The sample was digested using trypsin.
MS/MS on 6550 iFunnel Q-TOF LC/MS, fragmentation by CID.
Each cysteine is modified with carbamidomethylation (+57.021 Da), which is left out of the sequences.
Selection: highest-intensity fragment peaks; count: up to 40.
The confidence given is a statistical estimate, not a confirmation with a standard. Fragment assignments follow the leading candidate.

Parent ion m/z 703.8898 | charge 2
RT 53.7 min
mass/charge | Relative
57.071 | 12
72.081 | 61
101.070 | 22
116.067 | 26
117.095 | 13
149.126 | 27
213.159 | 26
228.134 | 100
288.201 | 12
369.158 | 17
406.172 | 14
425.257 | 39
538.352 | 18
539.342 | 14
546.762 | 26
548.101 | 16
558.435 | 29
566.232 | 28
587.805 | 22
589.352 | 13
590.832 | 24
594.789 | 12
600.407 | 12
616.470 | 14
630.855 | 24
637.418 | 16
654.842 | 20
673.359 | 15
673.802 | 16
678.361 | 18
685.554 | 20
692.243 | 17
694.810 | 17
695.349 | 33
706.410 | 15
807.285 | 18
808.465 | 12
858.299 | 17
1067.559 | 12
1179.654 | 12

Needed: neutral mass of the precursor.
Take the m/z, subtract 1.00728, multiply what remains by 2, and you get 1405.765 Da.

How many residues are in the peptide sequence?
12 residues in total.

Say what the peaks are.
y2 +IR = 288.20, y3 +H = 425.26, y4 +L = 538.35, y5 +V = 637.42, y7 +GN = 808.47, y10 +IEE = 1179.65, b2 +VQ = 228.13, immonium V = 72.08, immonium Q = 101.07

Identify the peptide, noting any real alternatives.
VQIEEGNVLHIR
Probability correct: 0.99

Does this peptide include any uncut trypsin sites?
Count: 0.

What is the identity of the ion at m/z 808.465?
The peak at m/z 808.465 is y7: the last 7 residues (GNVLHIR), charge 1+.

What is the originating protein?
SHSP domain-containing protein (L484_005024, W9RRW7, Morus notabilis), residues 55 to 66.

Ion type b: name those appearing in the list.
b2.